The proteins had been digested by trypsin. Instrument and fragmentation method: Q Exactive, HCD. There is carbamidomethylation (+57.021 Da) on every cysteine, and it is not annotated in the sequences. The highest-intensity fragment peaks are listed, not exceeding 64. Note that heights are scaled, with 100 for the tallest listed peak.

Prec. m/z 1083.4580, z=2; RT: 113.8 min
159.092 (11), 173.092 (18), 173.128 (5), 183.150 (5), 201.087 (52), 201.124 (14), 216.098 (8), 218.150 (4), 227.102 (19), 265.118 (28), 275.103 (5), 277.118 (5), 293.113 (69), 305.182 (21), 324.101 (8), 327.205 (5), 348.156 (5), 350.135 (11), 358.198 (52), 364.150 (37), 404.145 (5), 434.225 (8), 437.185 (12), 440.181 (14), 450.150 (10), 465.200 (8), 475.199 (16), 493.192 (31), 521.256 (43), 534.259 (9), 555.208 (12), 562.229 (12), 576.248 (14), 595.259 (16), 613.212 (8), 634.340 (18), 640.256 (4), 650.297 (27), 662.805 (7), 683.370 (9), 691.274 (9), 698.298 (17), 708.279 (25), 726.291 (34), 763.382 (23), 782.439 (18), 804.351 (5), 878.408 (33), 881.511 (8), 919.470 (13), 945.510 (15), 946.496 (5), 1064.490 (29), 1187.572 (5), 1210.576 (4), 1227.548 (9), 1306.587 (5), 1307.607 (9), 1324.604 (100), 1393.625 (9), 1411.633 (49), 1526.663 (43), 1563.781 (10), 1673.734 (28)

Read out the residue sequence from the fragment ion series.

A neutral mass of 2164.901 Da follows from the precursor at m/z 1083.4580 with charge 2+.

y ions: C-terminus first, starting mass water plus a proton (19.018):
y2 218.150: +199.132 = perhaps A + K (order unknown)
y3 305.182: +87.032 = S
y4 434.225: +129.043 = E
y5 521.256: +87.031 = S
y6 634.340: +113.084 = L/I
y7 763.382: +129.042 = E
y8 878.408: +115.026 = D
y9 1064.490: +186.082 = W
y10 1227.548: +163.058 = Y
y11 1324.604: +97.056 = P
y12 1411.633: +87.029 = S
y13 1526.663: +115.030 = D
y14 1673.734: +147.071 = F
MH+ minus the last y ion: 492.17 = a gap that this step does not resolve

Start at 1.007 (a proton) and follow the b series from the N-terminus:
b2 201.087: +200.080 = perhaps A + E (order unknown)
b3 364.150: +163.063 = Y
b4 493.192: +129.042 = E
b5 640.256: +147.064 = F

That gives <200.080>YEFDSPYWDELSES<199.132>; these steps do not settle the rest. L = Leu or Ile.

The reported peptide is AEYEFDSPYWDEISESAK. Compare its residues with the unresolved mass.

AE accounts for the 200.080 gap (calc. 200.080).
AK accounts for the 199.132 gap (calc. 199.132).
The peptide's calculated mass is 2164.911 Da.

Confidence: strong
Fragment annotation: 159.092 -> imm. W | 173.092 -> a2 | 201.087 -> b2 | 201.124 -> y2-NH3 | 218.150 -> y2 | 265.118 -> internal EY-CO | 275.103 -> internal EY-H2O | 277.118 -> internal EF | 293.113 -> internal EY | 305.182 -> y3 | 348.156 -> internal SPY | 350.135 -> internal FDS | 364.150 -> b3 | 434.225 -> y4 | 440.181 -> internal YEF | 465.200 -> a4 | 493.192 -> b4 | 521.256 -> y5 | 555.208 -> internal YEFD | 562.229 -> internal PYWD | 634.340 -> y6 | 640.256 -> b5 | 662.805 -> y11++ | 691.274 -> internal PYWDE | 763.382 -> y7 | 804.351 -> internal PYWDEI | 878.408 -> y8 | 1064.490 -> y9 | 1227.548 -> y10 | 1306.587 -> y11-H2O | 1324.604 -> y11 | 1393.625 -> y12-H2O | 1411.633 -> y12 | 1526.663 -> y13 | 1673.734 -> y14